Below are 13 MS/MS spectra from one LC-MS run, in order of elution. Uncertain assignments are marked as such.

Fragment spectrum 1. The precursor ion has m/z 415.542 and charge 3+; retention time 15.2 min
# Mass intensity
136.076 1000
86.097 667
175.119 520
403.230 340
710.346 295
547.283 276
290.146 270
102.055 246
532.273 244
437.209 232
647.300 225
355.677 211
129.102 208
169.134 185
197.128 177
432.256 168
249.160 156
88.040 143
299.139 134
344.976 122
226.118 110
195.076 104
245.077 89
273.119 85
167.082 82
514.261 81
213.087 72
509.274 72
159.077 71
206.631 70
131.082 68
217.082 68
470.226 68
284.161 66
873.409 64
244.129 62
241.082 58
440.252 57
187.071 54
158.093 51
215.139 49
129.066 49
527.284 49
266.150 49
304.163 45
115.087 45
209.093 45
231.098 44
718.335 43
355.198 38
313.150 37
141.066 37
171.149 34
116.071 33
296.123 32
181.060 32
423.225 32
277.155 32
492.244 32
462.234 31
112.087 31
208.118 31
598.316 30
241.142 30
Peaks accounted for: 86.097 -> Imm-L/I | 88.040 -> a1 | 102.055 -> Imm-E | 112.087 -> Imm-R-NH3 | 158.093 -> y1-NH3 | 175.119 -> y1 | 226.118 -> b2-H2O | 244.129 -> b2 | 266.150 -> int PVS-H2O | 273.119 -> y2-NH3 | 284.161 -> int PVS | 290.146 -> y2 | 355.198 -> int PVSA | 403.230 -> y3 | 423.225 -> b4-NH3 | 440.252 -> b4 | 470.226 -> int PVSAD | 492.244 -> y9-H2O²⁺ | 509.274 -> b5-H2O | 514.261 -> y4-H2O | 527.284 -> b5 | 532.273 -> y4 | 598.316 -> b6 | 647.300 -> y5 | 718.335 -> y6
Call: DKPVSADELDR (98%)
Monoisotopic mass: 1243.6044 Da
Intensity explained: 44%
Protein's organism: Caulobacter vibrioides
Apparently also in the isolation window: EELYYDKER (3+), giving 304.163 -> y2 | 432.256 -> y3 | 547.283 -> y4 | 710.346 -> y5 | 873.409 -> y6

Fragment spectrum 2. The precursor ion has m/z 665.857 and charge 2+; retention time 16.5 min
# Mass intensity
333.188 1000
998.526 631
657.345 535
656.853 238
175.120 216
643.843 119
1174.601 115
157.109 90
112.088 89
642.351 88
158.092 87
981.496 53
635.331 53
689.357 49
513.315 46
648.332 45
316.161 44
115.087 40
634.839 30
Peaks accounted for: 112.088 -> Imm-R-NH3 | 157.109 -> y1-H2O | 158.092 -> y1-NH3 | 175.120 -> y1 | 316.161 -> y3-NH3 | 333.188 -> y3 | 513.315 -> b5 | 642.351 -> b6 | 656.853 -> parent-H2O²⁺ | 657.345 -> parent-NH3²⁺ | 689.357 -> y6 | 981.496 -> b9-NH3 | 998.526 -> b9 | 1174.601 -> y11
Call: RTGVVEQIDGTR (90%)
Monoisotopic mass: 1329.7001 Da
Intensity explained: 92%
Protein's organism: Caulobacter vibrioides

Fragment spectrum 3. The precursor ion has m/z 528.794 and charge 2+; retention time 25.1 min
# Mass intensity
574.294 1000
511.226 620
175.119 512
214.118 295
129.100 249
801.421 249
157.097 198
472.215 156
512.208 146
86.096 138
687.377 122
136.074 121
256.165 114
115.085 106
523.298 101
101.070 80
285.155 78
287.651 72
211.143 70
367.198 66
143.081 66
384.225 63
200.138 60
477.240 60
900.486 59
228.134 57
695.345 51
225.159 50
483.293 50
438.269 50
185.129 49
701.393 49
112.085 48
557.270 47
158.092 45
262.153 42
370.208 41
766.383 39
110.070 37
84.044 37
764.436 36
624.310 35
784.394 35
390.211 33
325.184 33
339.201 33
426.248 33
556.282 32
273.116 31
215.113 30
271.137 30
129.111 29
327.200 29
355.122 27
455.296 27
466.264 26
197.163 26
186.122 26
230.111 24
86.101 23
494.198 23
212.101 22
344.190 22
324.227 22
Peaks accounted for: 86.096 -> Imm-L/I | 112.085 -> Imm-R-NH3 | 129.100 -> a2 | 157.097 -> b2 | 158.092 -> y1-NH3 | 175.119 -> y1 | 186.122 -> int VN-CO | 200.138 -> int NL-CO | 211.143 -> int LP | 214.118 -> int VN | 215.113 -> y2-NH3 | 228.134 -> int NL | 256.165 -> b3 | 287.651 -> y6²⁺ | 325.184 -> int NLP | 327.200 -> int VNL | 344.190 -> y7²⁺ | 370.208 -> b4 | 390.211 -> y4 | 455.296 -> a5 | 466.264 -> b5-NH3 | 477.240 -> y5 | 483.293 -> b5 | 556.282 -> y6-H2O | 557.270 -> y6-NH3 | 574.294 -> y6 | 687.377 -> y7 | 784.394 -> y8-NH3 | 801.421 -> y8 | 900.486 -> y9
Call: GVVNLPSGTGR (99%)
Monoisotopic mass: 1055.5724 Da
Intensity explained: 61%
Protein's organism: Caulobacter vibrioides

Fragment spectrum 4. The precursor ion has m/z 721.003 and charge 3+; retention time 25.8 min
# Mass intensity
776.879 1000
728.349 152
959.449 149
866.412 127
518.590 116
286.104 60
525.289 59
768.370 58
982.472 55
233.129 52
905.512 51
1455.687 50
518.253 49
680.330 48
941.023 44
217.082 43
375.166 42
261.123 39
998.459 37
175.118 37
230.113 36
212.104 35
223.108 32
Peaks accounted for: 175.118 -> y1 | 212.104 -> b3-H2O | 217.082 -> int SE | 230.113 -> b3 | 233.129 -> int YP-CO | 261.123 -> int YP | 375.166 -> int PYN | 525.289 -> y5 | 728.349 -> y13²⁺ | 768.370 -> y14-NH3²⁺ | 776.879 -> y14²⁺ | 982.472 -> y9 | 1455.687 -> y13
Call: AASESYPPYNVEQAEHGGVR (90%)
Monoisotopic mass: 2159.9872 Da
Intensity explained: 70%
Protein's organism: Caulobacter vibrioides

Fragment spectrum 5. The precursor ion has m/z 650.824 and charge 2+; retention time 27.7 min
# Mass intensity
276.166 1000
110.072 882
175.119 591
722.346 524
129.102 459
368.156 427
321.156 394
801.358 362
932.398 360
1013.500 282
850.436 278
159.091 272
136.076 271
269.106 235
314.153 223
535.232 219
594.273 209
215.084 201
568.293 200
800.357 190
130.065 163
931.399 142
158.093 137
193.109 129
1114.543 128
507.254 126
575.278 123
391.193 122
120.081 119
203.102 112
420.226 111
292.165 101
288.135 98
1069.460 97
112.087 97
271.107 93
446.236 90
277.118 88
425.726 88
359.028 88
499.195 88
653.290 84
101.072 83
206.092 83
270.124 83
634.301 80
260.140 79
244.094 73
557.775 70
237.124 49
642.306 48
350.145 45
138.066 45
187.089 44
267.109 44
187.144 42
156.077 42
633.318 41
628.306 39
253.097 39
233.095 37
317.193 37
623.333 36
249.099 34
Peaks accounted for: 112.087 -> Imm-R-NH3 | 120.081 -> Imm-F | 136.076 -> Imm-Y | 158.093 -> y1-NH3 | 159.091 -> Imm-W | 175.119 -> y1 | 260.140 -> a2 | 270.124 -> b2-H2O | 288.135 -> b2 | 317.193 -> y3 | 425.726 -> y7²⁺ | 446.236 -> y4 | 507.254 -> y8²⁺ | 557.775 -> y9²⁺ | 575.278 -> y5 | 642.306 -> parent-NH3²⁺ | 722.346 -> y6 | 850.436 -> y7 | 1013.500 -> y8 | 1114.543 -> y9
Call: WTYKFEEAAR (90%)
Monoisotopic mass: 1299.6248 Da
Intensity explained: 32%
Protein's organism: Caulobacter vibrioides
Apparently also in the isolation window: TEHMFFDDTR (2+), giving 276.166 -> y2 | 368.156 -> b3 | 391.193 -> y3 | 499.195 -> b4 | 653.290 -> y5 | 800.357 -> y6 | 931.399 -> y7

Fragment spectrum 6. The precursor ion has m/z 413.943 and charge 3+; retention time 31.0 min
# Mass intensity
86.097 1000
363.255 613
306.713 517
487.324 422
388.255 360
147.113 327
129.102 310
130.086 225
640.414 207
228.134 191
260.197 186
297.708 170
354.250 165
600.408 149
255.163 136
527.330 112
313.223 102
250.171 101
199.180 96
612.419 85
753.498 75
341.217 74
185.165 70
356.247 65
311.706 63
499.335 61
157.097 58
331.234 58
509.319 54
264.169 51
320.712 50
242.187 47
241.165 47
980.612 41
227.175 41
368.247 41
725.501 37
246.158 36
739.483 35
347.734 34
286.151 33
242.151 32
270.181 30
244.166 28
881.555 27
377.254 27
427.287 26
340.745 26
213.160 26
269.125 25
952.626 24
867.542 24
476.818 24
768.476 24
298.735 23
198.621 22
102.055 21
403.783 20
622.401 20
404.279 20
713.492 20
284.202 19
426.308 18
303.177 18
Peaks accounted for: 86.097 -> Imm-L/I | 102.055 -> a1 | 129.102 -> y1-H2O | 130.086 -> y1-NH3 | 147.113 -> y1 | 157.097 -> int VG | 185.165 -> int IV-CO | 198.621 -> b3-H2O²⁺ | 199.180 -> int LL-CO | 213.160 -> int IV | 227.175 -> int LL | 228.134 -> int VGA | 242.151 -> int GAL | 242.187 -> y2-H2O | 244.166 -> y5²⁺ | 255.163 -> b4-H2O²⁺ | 260.197 -> y2 | 264.169 -> b4²⁺ | 269.125 -> b2-NH3 | 270.181 -> int IVG | 286.151 -> b2 | 311.706 -> b5-H2O²⁺ | 313.223 -> y3-H2O | 320.712 -> b5²⁺ | 331.234 -> y3 | 341.217 -> int IVGA | 368.247 -> b6-H2O²⁺ | 377.254 -> b6²⁺ | 388.255 -> y4 | 487.324 -> y5 | 499.335 -> a4 | 509.319 -> b4-H2O | 527.330 -> b4 | 600.408 -> y6 | 612.419 -> a5 | 622.401 -> b5-H2O | 640.414 -> b5 | 713.492 -> y7 | 725.501 -> a6 | 753.498 -> b6
Call: ERKLLIVGALK (99%)
Monoisotopic mass: 1238.8074 Da
Intensity explained: 70%
Protein's organism: Caulobacter vibrioides

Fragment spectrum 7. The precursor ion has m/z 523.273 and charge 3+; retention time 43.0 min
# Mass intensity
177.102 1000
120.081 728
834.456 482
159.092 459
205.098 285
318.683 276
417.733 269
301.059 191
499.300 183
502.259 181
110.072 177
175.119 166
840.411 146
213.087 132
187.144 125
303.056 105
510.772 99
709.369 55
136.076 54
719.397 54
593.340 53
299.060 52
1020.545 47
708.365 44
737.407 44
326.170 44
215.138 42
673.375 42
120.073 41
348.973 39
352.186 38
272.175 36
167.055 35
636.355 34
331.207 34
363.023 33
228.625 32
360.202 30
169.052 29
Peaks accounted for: 110.072 -> Imm-H | 120.081 -> Imm-F | 159.092 -> Imm-W | 175.119 -> y1 | 177.102 -> a2 | 187.144 -> int TL-CO | 205.098 -> b2 | 215.138 -> int TL | 318.683 -> y6²⁺ | 360.202 -> y7-H2O²⁺ | 417.733 -> y8²⁺ | 499.300 -> y5 | 502.259 -> y9-NH3²⁺ | 510.772 -> y9²⁺ | 636.355 -> y6 | 719.397 -> y7-H2O | 737.407 -> y7 | 834.456 -> y8 | 1020.545 -> y9
Call: GFETLWPTHGAPVR (99%)
Monoisotopic mass: 1566.7943 Da
Intensity explained: 79%
Protein's organism: Caulobacter vibrioides

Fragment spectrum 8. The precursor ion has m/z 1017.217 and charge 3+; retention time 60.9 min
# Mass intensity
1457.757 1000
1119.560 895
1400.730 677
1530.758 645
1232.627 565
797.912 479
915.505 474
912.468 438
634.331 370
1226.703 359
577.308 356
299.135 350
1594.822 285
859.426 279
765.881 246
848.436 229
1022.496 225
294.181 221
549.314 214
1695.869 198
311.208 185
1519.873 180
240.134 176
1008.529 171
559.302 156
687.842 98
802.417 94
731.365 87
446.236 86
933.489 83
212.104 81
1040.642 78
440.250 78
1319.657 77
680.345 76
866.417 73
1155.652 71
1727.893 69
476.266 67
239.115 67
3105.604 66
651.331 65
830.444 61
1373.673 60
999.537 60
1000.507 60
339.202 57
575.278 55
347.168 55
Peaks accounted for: 294.181 -> int PPV | 299.135 -> int PNS | 347.168 -> y3 | 446.236 -> y4 | 575.278 -> y5 | 651.331 -> y13-H2O²⁺ | 731.365 -> y7 | 765.881 -> y15²⁺ | 859.426 -> y9 | 912.468 -> y18²⁺ | 1022.496 -> y10 | 1040.642 -> b10 | 1155.652 -> b11 | 1226.703 -> b12 | 1232.627 -> y12 | 1319.657 -> y13 | 1519.873 -> b15 | 1530.758 -> y15
Call: VKVSGTELLLDAPPVPNSPLYGAGVEVGDR (90%)
Monoisotopic mass: 3048.6132 Da
Intensity explained: 37%
Protein's organism: Caulobacter vibrioides

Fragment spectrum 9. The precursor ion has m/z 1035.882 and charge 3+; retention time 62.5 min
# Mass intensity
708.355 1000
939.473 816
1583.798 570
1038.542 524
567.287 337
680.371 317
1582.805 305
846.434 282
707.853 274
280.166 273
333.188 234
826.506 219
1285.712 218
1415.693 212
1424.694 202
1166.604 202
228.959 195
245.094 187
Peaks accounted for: 333.188 -> y3 | 567.287 -> y5 | 680.371 -> y6 | 826.506 -> b7 | 939.473 -> y8 | 1038.542 -> y9 | 1166.604 -> y10 | 1285.712 -> b11 | 1424.694 -> y12
Call: LTELLKQPQYAPLSVEEQVC(cam)VIYAGTR (90%)
Monoisotopic mass: 3104.6216 Da
Intensity explained: 48%
Protein's organism: Caulobacter vibrioides

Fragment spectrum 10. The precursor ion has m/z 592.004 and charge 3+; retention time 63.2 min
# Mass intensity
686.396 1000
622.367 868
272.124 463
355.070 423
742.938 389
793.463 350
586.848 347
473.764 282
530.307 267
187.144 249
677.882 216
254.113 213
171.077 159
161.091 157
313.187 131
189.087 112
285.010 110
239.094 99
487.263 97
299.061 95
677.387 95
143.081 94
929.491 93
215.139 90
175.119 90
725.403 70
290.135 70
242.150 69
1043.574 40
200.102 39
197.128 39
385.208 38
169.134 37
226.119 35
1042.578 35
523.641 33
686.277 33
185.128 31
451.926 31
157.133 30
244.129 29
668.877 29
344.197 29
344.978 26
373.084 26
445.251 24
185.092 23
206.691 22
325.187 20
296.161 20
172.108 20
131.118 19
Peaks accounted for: 157.133 -> int AI-CO | 161.091 -> a2 | 171.077 -> b2-H2O | 172.108 -> int QA-CO | 175.119 -> y1 | 185.092 -> int PS | 185.128 -> int AI | 187.144 -> int TL-CO | 189.087 -> b2 | 197.128 -> int TL-H2O | 200.102 -> int QA | 215.139 -> int TL | 242.150 -> int LQ | 272.124 -> b3-H2O | 290.135 -> b3 | 313.187 -> int LQA | 385.208 -> b4-H2O | 445.251 -> y8²⁺ | 473.764 -> y9²⁺ | 487.263 -> y5 | 530.307 -> y10²⁺ | 586.848 -> y11²⁺ | 622.367 -> y12²⁺ | 677.387 -> y13-H2O²⁺ | 677.882 -> y13-NH3²⁺ | 686.396 -> y13²⁺ | 725.403 -> y7-NH3 | 742.938 -> y14²⁺ | 793.463 -> y15²⁺ | 929.491 -> y9-NH3 | 1042.578 -> y10-NH3 | 1043.574 -> y10-NH3 M+1
Call: STTLQAILGFVRPSAGR (99%)
Monoisotopic mass: 1772.9897 Da
Intensity explained: 81%
Protein's organism: Caulobacter vibrioides

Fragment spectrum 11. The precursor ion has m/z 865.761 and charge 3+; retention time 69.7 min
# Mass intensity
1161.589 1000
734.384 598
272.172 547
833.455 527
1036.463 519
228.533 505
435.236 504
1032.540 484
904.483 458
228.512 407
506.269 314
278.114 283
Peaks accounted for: 272.172 -> y2 | 435.236 -> y3 | 506.269 -> y4 | 734.384 -> y6 | 833.455 -> y7 | 904.483 -> y8 | 1032.540 -> y9 | 1036.463 -> b10 | 1161.589 -> y10
Call: HLANEVDADAVDALEQAVVEAYPR (90%)
Monoisotopic mass: 2594.2613 Da
Intensity explained: 81%
Protein's organism: Caulobacter vibrioides

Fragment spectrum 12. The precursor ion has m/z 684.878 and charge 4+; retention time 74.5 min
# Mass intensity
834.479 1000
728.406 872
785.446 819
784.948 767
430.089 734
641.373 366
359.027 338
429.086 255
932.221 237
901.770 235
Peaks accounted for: 641.373 -> y12²⁺ | 728.406 -> y14²⁺ | 784.948 -> y15²⁺ | 785.446 -> y15²⁺ M+1 | 834.479 -> y16²⁺
Call: AAQTGLPMDALVLSSPAFGLSALPRPR (60%)

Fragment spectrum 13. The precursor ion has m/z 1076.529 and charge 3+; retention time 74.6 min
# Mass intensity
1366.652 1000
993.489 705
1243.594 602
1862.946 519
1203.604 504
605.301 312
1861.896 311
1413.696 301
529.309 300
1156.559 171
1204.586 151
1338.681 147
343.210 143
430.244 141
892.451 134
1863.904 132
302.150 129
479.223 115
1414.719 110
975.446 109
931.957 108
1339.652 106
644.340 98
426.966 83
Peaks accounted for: 302.150 -> int PFG | 343.210 -> y3 | 430.244 -> y4 | 529.309 -> y5 | 605.301 -> b5 | 644.340 -> y6 | 892.451 -> y8 | 975.446 -> b9-H2O | 993.489 -> y9 | 1156.559 -> y10 | 1203.604 -> b11 | 1243.594 -> y11 | 1338.681 -> y12-H2O | 1339.652 -> y12-NH3 | 1366.652 -> b12 | 1413.696 -> y13 | 1861.896 -> y17
Call: RGYLDGETTPLYPFGFGLSYTTFDVSAPR (90%)
Monoisotopic mass: 3226.5611 Da
Intensity explained: 81%
Protein's organism: Caulobacter vibrioides

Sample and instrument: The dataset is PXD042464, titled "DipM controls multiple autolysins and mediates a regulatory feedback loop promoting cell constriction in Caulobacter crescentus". Sample from Caulobacter vibrioides. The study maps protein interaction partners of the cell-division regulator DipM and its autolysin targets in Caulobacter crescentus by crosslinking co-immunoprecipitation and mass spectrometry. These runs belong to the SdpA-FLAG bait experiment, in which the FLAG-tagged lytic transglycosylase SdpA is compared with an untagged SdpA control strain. Sample conditions: strain: NA1000 derivative; material: cells; extract: anti-FLAG co-immunoprecipitation after formaldehyde crosslinking. Digest: trypsin. Peptides were fragmented with HCD and the spectra were recorded on Q Exactive Plus.